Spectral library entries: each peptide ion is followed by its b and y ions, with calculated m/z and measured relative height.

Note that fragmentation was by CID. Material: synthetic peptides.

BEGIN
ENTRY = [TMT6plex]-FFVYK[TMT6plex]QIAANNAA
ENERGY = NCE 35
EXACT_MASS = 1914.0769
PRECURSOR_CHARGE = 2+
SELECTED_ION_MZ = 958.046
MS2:
[377.239] 7 [b1] | [460.215] 1 [y5] | [524.307] 9 [b2] | [531.252] 2 [y6] | [623.375] 15 [b3] | [636.381] 27 [b6(2+)] |
[644.336] 2 [y7] | [646.862] 1 [y10(2+)] | [692.923] 44 [b7(2+)] | [696.396] 1 [y11(2+)] | [728.442] 72 [b8(2+)] | [763.960] 41 [b9(2+)] |
[769.930] 9 [y12(2+)] | [772.395] 3 [y8] | [786.439] 8 [b4] | [820.982] 28 [b10(2+)] | [878.003] 84 [b11(2+)] | [913.522] 100 [b12(2+)] |
[1129.653] 8 [y9] | [1143.697] 8 [b5] | [1271.755] 11 [b6] | [1292.716] 8 [y10] | [1384.839] 14 [b7] | [1391.784] 3 [y11] |
[1455.876] 9 [b8] | [1526.914] 5 [b9] | [1538.853] 4 [y12]
END

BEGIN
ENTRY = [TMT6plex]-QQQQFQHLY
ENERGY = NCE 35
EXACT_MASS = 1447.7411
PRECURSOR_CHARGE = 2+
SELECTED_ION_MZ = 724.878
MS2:
[358.229] 1 [b1] | [432.224] 7 [y3] | [486.287] 2 [b2] | [560.283] 2 [y4] | [577.799] 100 [b7(2+)] | [614.346] 3 [b3] |
[634.341] 73 [b8(2+)] | [707.351] 4 [y5] | [742.405] 8 [b4] | [889.473] 9 [b5] | [1017.531] 33 [b6] | [1154.590] 2 [b7]
END

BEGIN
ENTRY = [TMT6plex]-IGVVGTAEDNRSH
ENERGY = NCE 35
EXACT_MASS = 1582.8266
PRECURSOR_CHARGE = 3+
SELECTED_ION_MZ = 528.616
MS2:
[156.077] 5 [y1] | [243.109] 4 [y2] | [257.130] 17 [y4(2+)] | [314.644] 8 [y5(2+)] | [343.254] 2 [b1] | [379.165] 17 [y6(2+)] |
[399.210] 4 [y3] | [400.276] 6 [b2] | [414.683] 20 [y7(2+)] | [465.207] 17 [y8(2+)] | [493.718] 24 [y9(2+)] | [499.344] 60 [b3] |
[513.253] 43 [y4] | [543.252] 3 [y10(2+)] | [598.413] 54 [b4] | [621.297] 2 [y12(2+)] | [628.280] 49 [y5] | [655.434] 37 [b5] |
[671.370] 29 [b11(2+)] | [714.886] 100 [b12(2+)] | [756.482] 24 [b6] | [757.322] 65 [y6] | [827.519] 12 [b7] | [828.359] 29 [y7] |
[929.407] 3 [y8] | [956.561] 4 [b8] | [986.429] 7 [y9] | [1071.588] 7 [b9]
END

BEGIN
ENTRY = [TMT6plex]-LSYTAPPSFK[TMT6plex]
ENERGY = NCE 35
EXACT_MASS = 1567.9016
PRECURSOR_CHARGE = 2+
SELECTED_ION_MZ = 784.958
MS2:
[343.254] 8 [b1] | [376.276] 8 [y1] | [402.744] 3 [y5(2+)] | [430.286] 9 [b2] | [523.344] 6 [y2] | [593.350] 12 [b3] |
[610.376] 9 [y3] | [694.397] 31 [b4] | [707.429] 15 [y4] | [765.434] 59 [b5] | [804.482] 100 [y5] | [862.487] 3 [b6] |
[875.519] 18 [y6] | [976.567] 14 [y7] | [1046.572] 2 [b8] | [1139.630] 8 [y8] | [1193.640] 2 [b9] | [1226.662] 14 [y9]
END